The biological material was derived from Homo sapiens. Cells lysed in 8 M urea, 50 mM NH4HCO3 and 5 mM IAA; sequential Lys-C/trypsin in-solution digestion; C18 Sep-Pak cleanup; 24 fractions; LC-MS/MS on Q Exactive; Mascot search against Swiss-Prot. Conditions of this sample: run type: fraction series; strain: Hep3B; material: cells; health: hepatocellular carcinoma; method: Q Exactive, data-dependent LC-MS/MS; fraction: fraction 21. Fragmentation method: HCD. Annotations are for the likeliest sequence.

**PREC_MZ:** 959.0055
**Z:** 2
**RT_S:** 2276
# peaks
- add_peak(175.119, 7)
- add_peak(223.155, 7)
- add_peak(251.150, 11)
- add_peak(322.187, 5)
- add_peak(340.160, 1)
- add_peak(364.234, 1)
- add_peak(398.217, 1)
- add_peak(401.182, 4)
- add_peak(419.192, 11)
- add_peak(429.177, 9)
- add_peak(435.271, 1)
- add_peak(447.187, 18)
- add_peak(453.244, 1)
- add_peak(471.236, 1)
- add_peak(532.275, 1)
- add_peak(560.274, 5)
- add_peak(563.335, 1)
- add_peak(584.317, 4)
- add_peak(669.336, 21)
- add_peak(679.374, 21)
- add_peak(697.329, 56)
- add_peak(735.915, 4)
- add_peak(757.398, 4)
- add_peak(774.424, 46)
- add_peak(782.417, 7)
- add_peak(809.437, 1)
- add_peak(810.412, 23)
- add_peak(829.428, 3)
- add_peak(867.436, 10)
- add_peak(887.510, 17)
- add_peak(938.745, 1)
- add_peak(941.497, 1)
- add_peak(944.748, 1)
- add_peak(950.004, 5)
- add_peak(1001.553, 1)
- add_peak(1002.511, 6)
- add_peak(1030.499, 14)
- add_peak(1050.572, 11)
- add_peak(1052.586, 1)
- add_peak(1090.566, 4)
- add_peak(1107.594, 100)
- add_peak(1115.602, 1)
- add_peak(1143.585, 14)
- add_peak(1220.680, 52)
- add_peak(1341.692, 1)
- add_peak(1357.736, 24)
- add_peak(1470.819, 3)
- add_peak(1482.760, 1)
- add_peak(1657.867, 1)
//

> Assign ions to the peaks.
{"175.119": "y1", "322.187": "y2", "435.271": "y3", "563.335": "y4", "774.424": "y6", "887.510": "y7", "1050.572": "y8", "1107.594": "y9", "1220.680": "y10", "1357.736": "y11", "679.374": "y11^2", "1470.819": "y12", "735.915": "y12^2", "447.187": "b4", "560.274": "b5", "697.329": "b6", "810.412": "b7", "867.436": "b8", "1030.499": "b9", "1143.585": "b10", "757.398": "y6-17", "1090.566": "y9-17", "429.177": "b4-18", "669.336": "b12-17^2", "419.192": "a4", "532.275": "a5", "782.417": "a7", "950.004": "p-18^2", "223.155": "internal LH-28", "251.150": "internal LH", "340.160": "internal PNQ", "364.234": "internal LHL", "398.217": "internal FLH", "453.244": "internal LPNQ", "471.236": "internal HLGY"}

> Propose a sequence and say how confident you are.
{"(-17.03)-QTSFLHLGYLPNQLFR": "confident"}

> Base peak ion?
The ion y9 gives the peak at m/z 1107.594; it corresponds to the last 9 residues (GYLPNQLFR), charge 1+.

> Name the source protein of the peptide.
ATP-dependent RNA helicase DDX1 (DDX1, Q92499), residues 723 to 738.

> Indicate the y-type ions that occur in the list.
y1, y2, y3, y4, y6, y7, y8, y9, y10, y11 and y12.

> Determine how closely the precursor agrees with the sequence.
Theory gives m/z 959.0045; the error is then +1.0 ppm.